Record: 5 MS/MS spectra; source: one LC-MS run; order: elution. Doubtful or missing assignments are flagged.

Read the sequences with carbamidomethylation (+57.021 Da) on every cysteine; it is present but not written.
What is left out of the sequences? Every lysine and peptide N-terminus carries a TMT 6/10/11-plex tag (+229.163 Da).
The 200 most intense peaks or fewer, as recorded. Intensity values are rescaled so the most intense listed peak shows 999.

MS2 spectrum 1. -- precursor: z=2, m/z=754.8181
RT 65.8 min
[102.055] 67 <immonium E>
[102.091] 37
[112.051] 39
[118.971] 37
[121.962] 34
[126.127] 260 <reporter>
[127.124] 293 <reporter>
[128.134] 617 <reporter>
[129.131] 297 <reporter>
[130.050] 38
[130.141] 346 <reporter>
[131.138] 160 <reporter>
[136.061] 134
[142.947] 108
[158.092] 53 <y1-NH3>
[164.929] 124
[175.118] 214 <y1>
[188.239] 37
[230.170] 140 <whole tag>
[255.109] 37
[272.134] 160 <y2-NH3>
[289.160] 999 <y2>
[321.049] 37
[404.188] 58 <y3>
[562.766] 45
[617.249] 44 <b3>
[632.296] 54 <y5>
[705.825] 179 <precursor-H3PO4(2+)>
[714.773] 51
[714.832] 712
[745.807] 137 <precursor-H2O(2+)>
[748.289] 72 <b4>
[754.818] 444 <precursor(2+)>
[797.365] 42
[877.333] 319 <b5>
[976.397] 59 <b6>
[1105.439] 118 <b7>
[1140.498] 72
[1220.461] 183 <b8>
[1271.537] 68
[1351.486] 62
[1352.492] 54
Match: GSY[+79.9663]MEVEDNR (confidence 99%)
Mods: phosphorylation on Y3; Mass error: -0.0 ppm; Matched intensity: 75%; Measured neutral mass: 1507.622 Da; Order taken from the database: G1-Y3

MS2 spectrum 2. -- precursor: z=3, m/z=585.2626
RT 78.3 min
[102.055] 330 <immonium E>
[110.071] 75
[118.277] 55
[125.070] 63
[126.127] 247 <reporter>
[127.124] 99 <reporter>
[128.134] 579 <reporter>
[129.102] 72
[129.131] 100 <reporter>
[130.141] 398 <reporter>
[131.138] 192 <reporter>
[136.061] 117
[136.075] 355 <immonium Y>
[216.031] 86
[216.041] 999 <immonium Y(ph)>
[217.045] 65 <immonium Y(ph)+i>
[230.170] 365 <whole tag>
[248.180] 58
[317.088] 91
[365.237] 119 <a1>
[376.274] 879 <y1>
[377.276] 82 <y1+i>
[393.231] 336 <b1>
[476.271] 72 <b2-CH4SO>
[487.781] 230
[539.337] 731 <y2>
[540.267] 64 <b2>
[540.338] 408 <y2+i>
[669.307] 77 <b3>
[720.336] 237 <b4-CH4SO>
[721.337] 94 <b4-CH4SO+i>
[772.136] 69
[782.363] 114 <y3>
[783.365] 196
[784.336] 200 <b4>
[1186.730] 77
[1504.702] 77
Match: YM[+15.9949]EDSTY[+79.9663]YK (confidence 95%)
Mods: oxidation on M2 and phosphorylation on Y7; Mass error: -3.6 ppm; Matched intensity: 85%; Measured neutral mass: 1752.766 Da; Order taken from the database: S5-T6

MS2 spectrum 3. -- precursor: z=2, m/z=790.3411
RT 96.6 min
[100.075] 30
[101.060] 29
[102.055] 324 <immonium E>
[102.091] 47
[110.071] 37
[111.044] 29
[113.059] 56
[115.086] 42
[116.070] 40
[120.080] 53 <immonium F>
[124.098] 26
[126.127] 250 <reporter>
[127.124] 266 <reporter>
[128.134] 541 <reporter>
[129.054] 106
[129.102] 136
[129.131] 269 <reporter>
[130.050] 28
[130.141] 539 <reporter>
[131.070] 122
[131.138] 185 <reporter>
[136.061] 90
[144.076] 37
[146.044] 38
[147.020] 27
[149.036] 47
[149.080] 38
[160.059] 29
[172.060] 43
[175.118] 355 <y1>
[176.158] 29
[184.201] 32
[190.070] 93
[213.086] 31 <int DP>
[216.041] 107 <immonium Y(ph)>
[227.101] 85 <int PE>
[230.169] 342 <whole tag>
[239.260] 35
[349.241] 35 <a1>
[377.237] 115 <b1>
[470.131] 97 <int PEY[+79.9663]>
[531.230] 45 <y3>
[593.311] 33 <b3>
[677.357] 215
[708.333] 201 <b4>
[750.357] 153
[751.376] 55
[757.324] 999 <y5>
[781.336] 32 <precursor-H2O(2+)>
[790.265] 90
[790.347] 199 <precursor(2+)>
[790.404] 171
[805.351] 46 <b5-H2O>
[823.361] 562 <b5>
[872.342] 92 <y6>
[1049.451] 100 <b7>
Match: FSEDDPEY[+79.9663]LR (confidence 99%)
Mods: phosphorylation on Y8; Mass error: -8.2 ppm; Matched intensity: 75%; Measured neutral mass: 1578.668 Da; Order taken from the database: S2-E3, P6-E7, Y8-L9

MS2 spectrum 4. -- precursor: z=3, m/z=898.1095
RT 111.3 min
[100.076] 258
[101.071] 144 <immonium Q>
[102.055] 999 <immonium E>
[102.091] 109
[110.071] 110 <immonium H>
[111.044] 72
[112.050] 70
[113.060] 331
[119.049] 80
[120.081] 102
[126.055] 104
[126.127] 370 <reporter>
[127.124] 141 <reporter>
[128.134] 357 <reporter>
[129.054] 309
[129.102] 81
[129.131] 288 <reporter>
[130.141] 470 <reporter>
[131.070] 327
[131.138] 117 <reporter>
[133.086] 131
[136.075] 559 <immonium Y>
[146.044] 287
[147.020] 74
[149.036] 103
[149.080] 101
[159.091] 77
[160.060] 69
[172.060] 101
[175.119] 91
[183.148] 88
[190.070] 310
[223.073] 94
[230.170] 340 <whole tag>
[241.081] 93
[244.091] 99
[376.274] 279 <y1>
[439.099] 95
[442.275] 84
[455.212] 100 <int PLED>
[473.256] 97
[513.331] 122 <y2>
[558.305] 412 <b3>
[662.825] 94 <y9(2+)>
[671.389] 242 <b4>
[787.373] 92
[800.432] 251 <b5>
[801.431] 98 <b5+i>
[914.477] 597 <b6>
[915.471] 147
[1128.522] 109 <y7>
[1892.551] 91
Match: QAEIENPLEDPVTGDY[+79.9663]VHK (confidence 90%)
Mods: phosphorylation on Y16; Mass error: -4.9 ppm; Matched intensity: 60%; Measured neutral mass: 2691.307 Da; Order taken from the database: Q1-E3, P7-D10, P11-V12, T13-V17

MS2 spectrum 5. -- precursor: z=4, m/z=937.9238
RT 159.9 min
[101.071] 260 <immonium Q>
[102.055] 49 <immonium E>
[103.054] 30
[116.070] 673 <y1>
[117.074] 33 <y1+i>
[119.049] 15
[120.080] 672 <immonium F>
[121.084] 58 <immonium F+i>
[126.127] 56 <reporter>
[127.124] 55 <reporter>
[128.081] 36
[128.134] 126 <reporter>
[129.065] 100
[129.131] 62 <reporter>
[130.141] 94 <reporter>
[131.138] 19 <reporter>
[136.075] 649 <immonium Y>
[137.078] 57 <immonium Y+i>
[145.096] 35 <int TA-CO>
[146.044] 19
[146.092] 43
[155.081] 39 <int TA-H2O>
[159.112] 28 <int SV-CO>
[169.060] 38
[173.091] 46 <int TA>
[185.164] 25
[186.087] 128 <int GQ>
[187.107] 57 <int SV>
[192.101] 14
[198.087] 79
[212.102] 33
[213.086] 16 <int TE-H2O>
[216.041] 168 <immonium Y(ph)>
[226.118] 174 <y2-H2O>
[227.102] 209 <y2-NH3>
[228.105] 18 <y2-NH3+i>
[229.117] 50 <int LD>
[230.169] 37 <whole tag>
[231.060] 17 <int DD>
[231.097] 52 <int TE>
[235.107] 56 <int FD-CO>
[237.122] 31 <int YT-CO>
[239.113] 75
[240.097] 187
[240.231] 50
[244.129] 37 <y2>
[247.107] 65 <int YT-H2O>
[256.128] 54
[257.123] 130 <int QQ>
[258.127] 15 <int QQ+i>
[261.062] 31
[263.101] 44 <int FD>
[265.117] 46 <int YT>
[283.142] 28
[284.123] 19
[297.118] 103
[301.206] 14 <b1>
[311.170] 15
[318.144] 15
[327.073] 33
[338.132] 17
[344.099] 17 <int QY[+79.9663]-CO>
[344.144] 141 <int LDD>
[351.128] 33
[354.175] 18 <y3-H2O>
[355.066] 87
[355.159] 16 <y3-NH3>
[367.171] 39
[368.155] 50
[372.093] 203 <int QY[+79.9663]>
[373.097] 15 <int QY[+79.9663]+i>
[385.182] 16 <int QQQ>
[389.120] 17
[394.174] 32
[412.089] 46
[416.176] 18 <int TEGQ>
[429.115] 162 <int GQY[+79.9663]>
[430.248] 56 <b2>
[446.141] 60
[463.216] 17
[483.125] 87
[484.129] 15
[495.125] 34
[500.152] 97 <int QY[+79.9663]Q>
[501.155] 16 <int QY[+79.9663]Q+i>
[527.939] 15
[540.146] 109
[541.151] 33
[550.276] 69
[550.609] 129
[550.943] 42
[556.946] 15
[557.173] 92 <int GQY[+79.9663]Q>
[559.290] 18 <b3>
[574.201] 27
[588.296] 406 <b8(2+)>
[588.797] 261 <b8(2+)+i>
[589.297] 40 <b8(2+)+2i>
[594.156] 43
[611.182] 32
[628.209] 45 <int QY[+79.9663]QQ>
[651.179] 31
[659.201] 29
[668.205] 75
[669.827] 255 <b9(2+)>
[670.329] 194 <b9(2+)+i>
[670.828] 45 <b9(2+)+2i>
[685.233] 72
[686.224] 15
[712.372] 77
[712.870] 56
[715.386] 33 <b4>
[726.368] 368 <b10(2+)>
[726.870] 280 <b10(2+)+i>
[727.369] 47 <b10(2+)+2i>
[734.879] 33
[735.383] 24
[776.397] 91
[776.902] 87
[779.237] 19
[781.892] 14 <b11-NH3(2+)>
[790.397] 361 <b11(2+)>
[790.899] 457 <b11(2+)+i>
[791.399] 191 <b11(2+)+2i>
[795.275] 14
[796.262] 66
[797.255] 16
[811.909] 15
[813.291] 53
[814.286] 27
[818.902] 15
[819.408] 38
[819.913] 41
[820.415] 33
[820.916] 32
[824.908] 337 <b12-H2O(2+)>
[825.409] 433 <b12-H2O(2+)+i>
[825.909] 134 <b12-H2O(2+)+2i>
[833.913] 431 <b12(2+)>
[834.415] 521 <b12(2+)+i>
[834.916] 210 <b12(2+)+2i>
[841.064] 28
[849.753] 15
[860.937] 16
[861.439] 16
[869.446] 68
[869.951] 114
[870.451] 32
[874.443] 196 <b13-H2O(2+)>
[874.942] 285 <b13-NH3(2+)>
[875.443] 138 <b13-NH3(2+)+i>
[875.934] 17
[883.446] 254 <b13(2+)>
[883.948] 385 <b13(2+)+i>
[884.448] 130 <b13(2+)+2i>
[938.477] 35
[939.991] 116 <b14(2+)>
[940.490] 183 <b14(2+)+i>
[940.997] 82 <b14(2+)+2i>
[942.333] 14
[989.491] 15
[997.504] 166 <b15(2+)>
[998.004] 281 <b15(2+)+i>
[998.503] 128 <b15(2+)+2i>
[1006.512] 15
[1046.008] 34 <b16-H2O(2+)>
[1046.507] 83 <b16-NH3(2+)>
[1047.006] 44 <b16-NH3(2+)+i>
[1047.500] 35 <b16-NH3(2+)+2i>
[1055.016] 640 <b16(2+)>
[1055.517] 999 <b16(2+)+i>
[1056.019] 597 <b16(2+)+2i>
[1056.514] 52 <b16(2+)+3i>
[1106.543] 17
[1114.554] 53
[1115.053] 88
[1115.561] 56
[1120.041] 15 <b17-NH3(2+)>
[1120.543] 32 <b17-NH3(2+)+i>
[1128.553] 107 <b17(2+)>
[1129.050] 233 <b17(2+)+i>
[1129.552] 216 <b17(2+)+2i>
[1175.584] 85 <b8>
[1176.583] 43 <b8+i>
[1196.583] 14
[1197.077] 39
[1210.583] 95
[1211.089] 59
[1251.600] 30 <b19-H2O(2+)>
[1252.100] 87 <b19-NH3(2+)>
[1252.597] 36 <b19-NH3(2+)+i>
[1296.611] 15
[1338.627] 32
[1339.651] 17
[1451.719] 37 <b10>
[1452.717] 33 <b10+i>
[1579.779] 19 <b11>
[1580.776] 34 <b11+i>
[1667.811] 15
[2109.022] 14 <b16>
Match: AEERPTFDYLQSVLDDFYTATEGQY[+79.9663]QQQP (confidence 55%); else AEERPTFDYLQSVLDDFY[+79.9663]TATEGQYQQQP (confidence 45%)
The fragments leave the site open.
Measured neutral mass: 3747.666 Da

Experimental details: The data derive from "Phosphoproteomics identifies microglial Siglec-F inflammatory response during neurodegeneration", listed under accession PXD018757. The specimen is from Mus musculus. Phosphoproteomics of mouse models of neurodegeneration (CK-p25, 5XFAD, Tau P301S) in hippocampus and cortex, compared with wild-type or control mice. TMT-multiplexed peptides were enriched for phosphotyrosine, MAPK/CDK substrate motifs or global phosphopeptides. Sample conditions: method: TMT labelled, phosphopeptide enrichment, LC-MS/MS; extract: phosphotyrosine enrichment. Proteins were proteolysed with trypsin. Dissociation method: HCD.